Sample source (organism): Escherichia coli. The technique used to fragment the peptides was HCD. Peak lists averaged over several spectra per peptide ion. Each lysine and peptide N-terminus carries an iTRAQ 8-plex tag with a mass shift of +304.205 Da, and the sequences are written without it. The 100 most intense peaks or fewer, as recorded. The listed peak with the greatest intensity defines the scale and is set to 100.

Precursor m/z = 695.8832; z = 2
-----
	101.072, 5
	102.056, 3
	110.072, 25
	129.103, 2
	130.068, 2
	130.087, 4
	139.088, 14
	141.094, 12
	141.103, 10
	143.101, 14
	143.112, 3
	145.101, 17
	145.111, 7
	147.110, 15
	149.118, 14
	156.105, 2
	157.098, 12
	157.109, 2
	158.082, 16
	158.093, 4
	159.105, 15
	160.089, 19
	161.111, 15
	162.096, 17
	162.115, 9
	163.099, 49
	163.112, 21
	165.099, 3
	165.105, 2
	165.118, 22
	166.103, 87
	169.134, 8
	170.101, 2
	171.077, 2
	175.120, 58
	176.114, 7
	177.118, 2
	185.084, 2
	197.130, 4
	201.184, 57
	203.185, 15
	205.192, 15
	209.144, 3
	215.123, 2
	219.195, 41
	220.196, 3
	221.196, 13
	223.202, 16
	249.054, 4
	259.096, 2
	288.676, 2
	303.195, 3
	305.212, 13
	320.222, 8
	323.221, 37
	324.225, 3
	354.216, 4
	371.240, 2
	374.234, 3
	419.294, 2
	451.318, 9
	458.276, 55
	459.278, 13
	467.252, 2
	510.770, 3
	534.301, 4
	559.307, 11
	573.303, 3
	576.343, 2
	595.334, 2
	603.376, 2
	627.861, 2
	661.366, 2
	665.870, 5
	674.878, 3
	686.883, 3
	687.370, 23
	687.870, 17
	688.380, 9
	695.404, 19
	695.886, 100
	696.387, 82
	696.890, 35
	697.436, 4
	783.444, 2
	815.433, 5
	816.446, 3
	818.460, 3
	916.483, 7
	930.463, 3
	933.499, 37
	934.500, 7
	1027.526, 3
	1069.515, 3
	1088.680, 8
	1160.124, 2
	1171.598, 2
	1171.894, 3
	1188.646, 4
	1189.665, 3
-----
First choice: RDLEDSPVR
Reliability: confident, 99%
Modified residues: only the fixed ones; Explained intensity: 40%; Source protein: Putative N-acetylmannosamine-6-phosphate 2-epimerase (nanE, P0A761); Residues: 75-83; Protein's organism: Escherichia coli; Residues the ladder does not order: L3-E4
Peaks accounted for: [(102.056, "imm E"), (157.109, "y1-H2O"), (158.093, "y1-NH3"), (175.120, "y1"), (305.212, "tag ion"), (354.216, "y3-NH3"), (371.240, "y3"), (458.276, "y4"), (459.278, "y4 M+1"), (467.252, "b5(2+)"), (510.770, "b6(2+)"), (559.307, "b7(2+)"), (573.303, "y5"), (576.343, "b2"), (686.883, "prec-H2O(2+)"), (687.370, "prec-NH3(2+)"), (687.870, "prec-NH3(2+) M+1"), (688.380, "prec-NH3(2+) M+2"), (695.886, "prec(2+)"), (696.387, "prec(2+) M+1"), (696.890, "prec(2+) M+2"), (815.433, "y7"), (816.446, "y7 M+1"), (818.460, "b4"), (916.483, "b5-NH3"), (930.463, "y8"), (933.499, "b5"), (934.500, "b5 M+1")]